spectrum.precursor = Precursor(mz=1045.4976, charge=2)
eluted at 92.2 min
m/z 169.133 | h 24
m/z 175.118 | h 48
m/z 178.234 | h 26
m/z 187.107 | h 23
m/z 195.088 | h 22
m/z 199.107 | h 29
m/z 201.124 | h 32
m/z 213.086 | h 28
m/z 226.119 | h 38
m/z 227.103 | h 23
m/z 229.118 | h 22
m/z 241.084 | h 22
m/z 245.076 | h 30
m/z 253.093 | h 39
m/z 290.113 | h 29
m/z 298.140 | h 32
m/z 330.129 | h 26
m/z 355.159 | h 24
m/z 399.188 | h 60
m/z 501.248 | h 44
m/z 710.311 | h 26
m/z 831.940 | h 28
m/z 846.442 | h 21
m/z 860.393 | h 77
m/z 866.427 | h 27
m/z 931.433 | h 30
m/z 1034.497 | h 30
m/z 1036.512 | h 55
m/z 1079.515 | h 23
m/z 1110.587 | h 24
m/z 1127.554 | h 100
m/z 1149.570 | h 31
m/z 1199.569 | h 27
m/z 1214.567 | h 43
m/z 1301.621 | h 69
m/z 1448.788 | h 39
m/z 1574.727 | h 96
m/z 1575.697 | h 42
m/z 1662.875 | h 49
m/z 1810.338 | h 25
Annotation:
175.118	y1 +R
501.248	y3 +YY
860.393	y6 +PFD
931.433	y7 +A
1127.554	y9 +PV
1301.621	y11 +SS
1574.727	y13 +SW
298.140	b3-18
399.188	b4-18
187.107	internal VS
201.124	internal SL
Top candidate: DSLTVSWSSPVAPFDYYR (fairly high, 90%)
Calculated monoisotopic mass: 2088.9793 Da; Precursor mass error: +0.7 ppm; Explained intensity: 41%; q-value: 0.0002; Protein: Tenascin-R (Tnr, Q8BYI9); Residues: 878-895; Precursor neutral mass: 2088.981 Da

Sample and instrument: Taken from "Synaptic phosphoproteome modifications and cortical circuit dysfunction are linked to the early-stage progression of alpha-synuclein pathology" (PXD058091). The material is from Mus musculus. The sample: strain: C57; material: sensorimotor cortex homogenate; treatment: alpha-synuclein preformed fibrils; time: 3 months post-injection; extract: phosphopeptide enrichment (PolyMAC). Protease used: trypsin. Fragment spectra were generated by HCD and measured on Orbitrap Fusion Lumos.